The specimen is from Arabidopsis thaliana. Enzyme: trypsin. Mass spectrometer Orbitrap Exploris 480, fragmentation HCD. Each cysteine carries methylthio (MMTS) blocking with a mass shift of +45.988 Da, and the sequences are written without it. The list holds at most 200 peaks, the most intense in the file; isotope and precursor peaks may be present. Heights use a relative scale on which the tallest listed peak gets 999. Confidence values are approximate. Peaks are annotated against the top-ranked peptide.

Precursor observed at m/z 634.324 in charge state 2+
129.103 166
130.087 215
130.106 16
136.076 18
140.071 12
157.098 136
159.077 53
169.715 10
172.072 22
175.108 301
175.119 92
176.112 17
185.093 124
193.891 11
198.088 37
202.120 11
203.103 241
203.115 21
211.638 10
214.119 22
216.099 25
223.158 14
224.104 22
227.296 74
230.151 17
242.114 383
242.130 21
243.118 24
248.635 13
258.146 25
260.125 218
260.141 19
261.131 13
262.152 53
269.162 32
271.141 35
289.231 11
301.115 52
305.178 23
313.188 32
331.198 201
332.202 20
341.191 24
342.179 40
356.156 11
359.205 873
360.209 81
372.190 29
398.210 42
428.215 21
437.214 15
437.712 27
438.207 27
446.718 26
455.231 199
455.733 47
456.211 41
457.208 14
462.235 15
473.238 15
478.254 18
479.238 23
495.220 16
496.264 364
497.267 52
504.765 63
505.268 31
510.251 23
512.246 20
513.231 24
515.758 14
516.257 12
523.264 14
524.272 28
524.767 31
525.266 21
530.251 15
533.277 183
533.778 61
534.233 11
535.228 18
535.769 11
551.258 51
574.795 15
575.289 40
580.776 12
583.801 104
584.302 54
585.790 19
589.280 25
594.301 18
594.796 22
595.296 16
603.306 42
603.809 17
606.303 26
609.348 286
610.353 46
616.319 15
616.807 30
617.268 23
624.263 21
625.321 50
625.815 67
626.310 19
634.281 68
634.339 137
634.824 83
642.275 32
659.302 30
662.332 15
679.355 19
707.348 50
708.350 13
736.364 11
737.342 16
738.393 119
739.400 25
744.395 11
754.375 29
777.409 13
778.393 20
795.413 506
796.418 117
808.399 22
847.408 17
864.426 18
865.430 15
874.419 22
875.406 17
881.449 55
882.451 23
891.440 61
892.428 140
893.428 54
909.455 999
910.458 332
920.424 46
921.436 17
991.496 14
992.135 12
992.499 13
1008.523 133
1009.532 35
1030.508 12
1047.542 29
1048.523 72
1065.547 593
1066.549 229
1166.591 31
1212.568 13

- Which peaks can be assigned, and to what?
  internal-GV-28 129.10, internal-GV-28+i 130.11, internal-GV 157.10, internal-TG 159.08, internal-NG 172.07, a2 175.11, y1 175.12, a2+i 176.11, b2-18 185.09, b2 203.10, internal-VN 214.12, b3-18 242.11, b3-18+i 243.12, internal-TGV 258.15, b3 260.13, b3+i 261.13, y2 262.15, internal-GVN 271.14, internal-NGE 301.12, y3-18 341.19, y3-17 342.18, y3 359.21, y3+i 360.21, internal-TGVN 372.19, y7^2 398.21, internal-GELH 437.21, b9^2 455.23, b9^2+i 455.73, b5-17 456.21, b5 473.24, y4-18 478.25, y4-17 479.24, y4 496.26, y4+i 497.27, y9^2 504.77, y9^2+i 505.27, b6-18 512.25, b6-17 513.23, y10-18^2 524.27, y10-17^2 524.77, y10-17^2+i 525.27, y10^2 533.28, y10^2+i 533.78, y11-18^2 574.80, y11-17^2 575.29, y11^2 583.80, y11^2+i 584.30, y5 609.35, y5+i 610.35, parent-18^2 625.32, parent-17^2 625.82, b7-17 642.28, b7 659.30, y6 738.39, y6+i 739.40, b8-18 754.38, y7-18 777.41, y7-17 778.39, y7 795.41, y7+i 796.42, b9-18 891.44, y9-17 991.50, y9-17+i 992.50, y9 1008.52, y9+i 1009.53, y10-18 1047.54, y10-17 1048.52, y10 1065.55, y10+i 1066.55, y11 1166.59

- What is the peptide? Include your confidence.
  TTGVNGELHPSR
Estimated confidence: 0.99
Next best: none

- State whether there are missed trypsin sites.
  Missed sites: 0.

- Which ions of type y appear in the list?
  y1, y2, y3, y4, y5, y6, y7, y9, y10 and y11.